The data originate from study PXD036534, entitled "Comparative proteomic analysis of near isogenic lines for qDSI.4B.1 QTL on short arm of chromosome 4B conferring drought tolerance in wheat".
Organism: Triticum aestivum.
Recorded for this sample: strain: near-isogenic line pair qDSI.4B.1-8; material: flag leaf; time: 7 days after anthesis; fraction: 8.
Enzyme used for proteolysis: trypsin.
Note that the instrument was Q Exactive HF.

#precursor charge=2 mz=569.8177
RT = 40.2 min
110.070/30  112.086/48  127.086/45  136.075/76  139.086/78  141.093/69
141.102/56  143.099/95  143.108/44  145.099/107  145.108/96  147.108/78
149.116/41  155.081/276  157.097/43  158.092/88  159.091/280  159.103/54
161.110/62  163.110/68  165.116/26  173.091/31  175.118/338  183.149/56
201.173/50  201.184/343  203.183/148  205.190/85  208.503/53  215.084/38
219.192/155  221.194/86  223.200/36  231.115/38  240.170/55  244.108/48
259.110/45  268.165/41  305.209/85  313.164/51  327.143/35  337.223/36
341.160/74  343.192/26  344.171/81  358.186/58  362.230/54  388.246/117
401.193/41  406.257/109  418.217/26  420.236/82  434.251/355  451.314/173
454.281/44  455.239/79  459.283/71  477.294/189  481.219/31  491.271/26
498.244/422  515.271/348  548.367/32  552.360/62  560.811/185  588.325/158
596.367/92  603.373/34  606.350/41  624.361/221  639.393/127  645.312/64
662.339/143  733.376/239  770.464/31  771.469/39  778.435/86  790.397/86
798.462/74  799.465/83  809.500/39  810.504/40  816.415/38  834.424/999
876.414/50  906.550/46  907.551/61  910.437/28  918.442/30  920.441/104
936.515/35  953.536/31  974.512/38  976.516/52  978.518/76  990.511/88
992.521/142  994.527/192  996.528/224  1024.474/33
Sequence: (+304.21)-TAFPGWR, 99%
PTMs: an iTRAQ 8-plex tag on the N-terminus | Share of listed intensity explained: 32% | Bond coverage: 6 of 6 | Precursor neutral mass: 1137.621 Da | Residues the ladder does not order: none
Ion assignments:
- Imm-R-NH3, 112.086
- y(1)-NH3, 158.092
- Imm-W, 159.091
- y(1), 175.118
- whole tag, 305.209
- int. PGW, 341.160
- y(2)-NH3, 344.171
- y(3)-NH3, 401.193
- b(1), 406.257
- y(3), 418.217
- b(2)-H2O, 459.283
- b(2), 477.294
- y(4)-NH3, 498.244
- y(4), 515.271
- precursor-H2O^2, 560.811
- a(3), 596.367
- b(3)-H2O, 606.350
- b(3), 624.361
- y(5)-NH3, 645.312
- y(5), 662.339
- y(6), 733.376
- b(5), 778.435
Probably co-isolated: (+304.21)-EPGPLPGISTK(+304.21), charge 3, m/z 568.68; its peaks: y(1) 451.314, y(2) 552.360, b(3) 588.325, y(3) 639.393, b(5) 798.462, y(5) 809.500, y(6) 906.550